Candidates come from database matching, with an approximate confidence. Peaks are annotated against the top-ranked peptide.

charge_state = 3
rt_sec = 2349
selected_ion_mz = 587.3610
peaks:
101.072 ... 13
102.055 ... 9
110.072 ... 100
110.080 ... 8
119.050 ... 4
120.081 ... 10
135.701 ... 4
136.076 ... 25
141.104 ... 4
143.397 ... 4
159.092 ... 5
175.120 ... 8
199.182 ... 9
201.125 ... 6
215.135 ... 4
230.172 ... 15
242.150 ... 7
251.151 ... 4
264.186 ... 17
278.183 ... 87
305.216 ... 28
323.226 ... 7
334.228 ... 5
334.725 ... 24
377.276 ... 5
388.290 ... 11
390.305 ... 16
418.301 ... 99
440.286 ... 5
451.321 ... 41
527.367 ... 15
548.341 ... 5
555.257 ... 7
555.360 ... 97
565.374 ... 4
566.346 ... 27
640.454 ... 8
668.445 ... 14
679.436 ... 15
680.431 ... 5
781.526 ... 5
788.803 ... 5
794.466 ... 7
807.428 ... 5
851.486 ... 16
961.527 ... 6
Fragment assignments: 451.32 y1; 566.35 y2; 679.44 y3; 794.47 y4; 851.49 y5; 418.30 b1; 555.36 b2; 278.18 b2^2+; 668.45 b3; 334.73 b3^2+; 781.53 b4; 548.34 y2-H2O; 961.53 y6-H2O; 390.31 a1; 527.37 a2; 640.45 a3; 242.15 internal LQ; 251.15 internal HL; 101.07 immonium Q; 110.07 immonium H; 305.22 whole tag
Sequence: [TMTpro]-IHLLQGDLDK[TMTpro]
Conf.: 99%
Theoretical neutral mass: 1759.0489 Da | Mass error: +7.0 ppm | Matched intensity: 77% | Bond coverage: 9 of 9 | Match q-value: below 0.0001 | Species: Mus musculus | Precursor neutral mass: 1759.061 Da | Residues whose order the peaks leave open: none

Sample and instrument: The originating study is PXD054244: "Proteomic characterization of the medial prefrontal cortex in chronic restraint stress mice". The sample analysed here came from Mus musculus. Conditions of this sample: material: medial prefrontal cortex. Protein cleavage by trypsin. The peptides were measured on Orbitrap Fusion Lumos.